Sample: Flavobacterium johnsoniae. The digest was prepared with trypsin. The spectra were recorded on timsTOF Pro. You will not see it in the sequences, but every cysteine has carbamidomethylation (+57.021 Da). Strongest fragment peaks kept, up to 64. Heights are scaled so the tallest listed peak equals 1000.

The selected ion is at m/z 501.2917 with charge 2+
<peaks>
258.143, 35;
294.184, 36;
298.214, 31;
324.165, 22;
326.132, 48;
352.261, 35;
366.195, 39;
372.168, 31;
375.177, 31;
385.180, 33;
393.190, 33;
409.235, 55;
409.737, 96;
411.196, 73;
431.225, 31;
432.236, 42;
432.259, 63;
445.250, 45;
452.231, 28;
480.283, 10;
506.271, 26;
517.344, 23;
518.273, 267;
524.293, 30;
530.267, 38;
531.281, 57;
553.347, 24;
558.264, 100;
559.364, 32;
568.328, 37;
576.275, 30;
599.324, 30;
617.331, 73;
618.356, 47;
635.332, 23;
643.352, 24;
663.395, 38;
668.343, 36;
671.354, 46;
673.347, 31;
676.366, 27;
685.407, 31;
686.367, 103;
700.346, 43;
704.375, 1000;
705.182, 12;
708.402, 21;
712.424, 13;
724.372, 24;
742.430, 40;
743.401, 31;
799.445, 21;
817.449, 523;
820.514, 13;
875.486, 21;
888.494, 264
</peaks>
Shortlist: {"LALSVSHFK": "low, 50%", "LAISVSHFK": "low, 50%"}
The sequence fits with Ile and with Leu.
Peak annotations (first sequence): 294.184 [y2], 298.214 [b3], 324.165 [VSH internal], 372.168 [SHF internal], 409.235 [y7++], 411.196 [SVSH internal], 518.273 [y4], 599.324 [y5-H2O], 617.331 [y5], 686.367 [y6-H2O], 704.375 [y6], 708.402 [b7], 799.445 [y7-H2O], 817.449 [y7], 888.494 [y8]